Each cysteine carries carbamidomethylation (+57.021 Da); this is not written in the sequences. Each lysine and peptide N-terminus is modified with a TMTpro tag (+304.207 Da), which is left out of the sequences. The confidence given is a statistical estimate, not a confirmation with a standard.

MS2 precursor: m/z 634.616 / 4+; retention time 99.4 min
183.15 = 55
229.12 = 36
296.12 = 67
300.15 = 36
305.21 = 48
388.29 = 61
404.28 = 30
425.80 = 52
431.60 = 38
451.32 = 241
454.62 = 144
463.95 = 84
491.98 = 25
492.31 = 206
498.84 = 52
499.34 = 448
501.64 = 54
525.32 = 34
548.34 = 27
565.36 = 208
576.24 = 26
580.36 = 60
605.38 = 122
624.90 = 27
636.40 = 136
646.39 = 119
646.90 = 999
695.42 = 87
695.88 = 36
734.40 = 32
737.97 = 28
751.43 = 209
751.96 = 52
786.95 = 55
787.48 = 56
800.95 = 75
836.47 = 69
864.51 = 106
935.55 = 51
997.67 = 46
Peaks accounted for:
- y1, 451.32
- y2, 565.36
- y3, 636.40
- y4, 751.43
- y5, 864.51
- y6, 935.55
- b2++, 425.80
- b3, 997.67
- b3++, 499.34
- b5++, 605.38
- b6++, 695.88
- b8++, 800.95
- b9++, 836.47
- y2-NH3, 548.34
- y4-NH3, 734.40
- b6-H3PO4++, 646.90
- b7-H3PO4++, 695.42
- b8-H3PO4++, 751.96
- b9-H3PO4++, 787.48
- LD internal, 229.12
- ALD internal, 300.15
- intact tag, 305.21
Plausible peptides:
  KLFPDT[+79.9663]PLALDANK (confidence 99%)
Modified residues: phosphorylation on T6
Theoretical neutral mass: 2534.4331 Da
Share of listed intensity explained: 73%
Cleavages seen: 10 of 13
Protein match: Interleukin enhancer-binding factor 3 (ILF3, Q12906)
Organism: Homo sapiens
Residues the ladder does not order: K1-L2, P4-D5, P7-L8

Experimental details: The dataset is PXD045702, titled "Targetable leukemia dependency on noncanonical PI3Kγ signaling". The origin of the sample is Homo sapiens. Experimental condition: extract: phosphopeptide enrichment (Fe-NTA). The digesting enzyme was trypsin. Instrument and fragmentation method: Orbitrap Fusion Lumos, HCD.